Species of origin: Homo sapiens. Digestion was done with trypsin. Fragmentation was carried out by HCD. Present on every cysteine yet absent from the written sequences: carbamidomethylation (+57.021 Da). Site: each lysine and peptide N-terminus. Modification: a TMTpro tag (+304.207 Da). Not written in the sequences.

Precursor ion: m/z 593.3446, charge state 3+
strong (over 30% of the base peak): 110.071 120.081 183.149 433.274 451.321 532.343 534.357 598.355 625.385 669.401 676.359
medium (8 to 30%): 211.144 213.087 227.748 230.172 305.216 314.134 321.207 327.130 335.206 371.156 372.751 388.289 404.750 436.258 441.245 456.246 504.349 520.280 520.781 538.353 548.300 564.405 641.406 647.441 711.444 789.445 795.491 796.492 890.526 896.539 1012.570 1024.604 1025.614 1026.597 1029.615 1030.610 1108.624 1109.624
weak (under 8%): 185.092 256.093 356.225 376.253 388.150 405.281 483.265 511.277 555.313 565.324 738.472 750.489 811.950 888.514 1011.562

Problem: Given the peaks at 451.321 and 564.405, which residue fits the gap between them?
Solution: That is a gap of 113.084, so it matches leucine or isoleucine (L/I) (residue mass 113.084).

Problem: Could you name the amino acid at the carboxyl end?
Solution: Lysine (K)

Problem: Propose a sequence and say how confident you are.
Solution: AGDQLVPDNLK
Conf.: 0.90
Close rivals: -

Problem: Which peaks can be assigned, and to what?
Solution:
ion	m/z
cleaved tag	305.216
b1	376.253
a2	405.281
b2	433.274
y1	451.321
b3	548.300
y2	564.405
b4	676.359
b5	789.445
b6	888.514
y5	890.526
Another precursor seems to contribute: QVHPDTGISSK/3 at m/z 593.01, with b2 532.343, y2 538.353, y3 625.385, b3 669.401, y4 738.472, y5 795.491, y6 896.539, y7 1011.562, y8 1108.624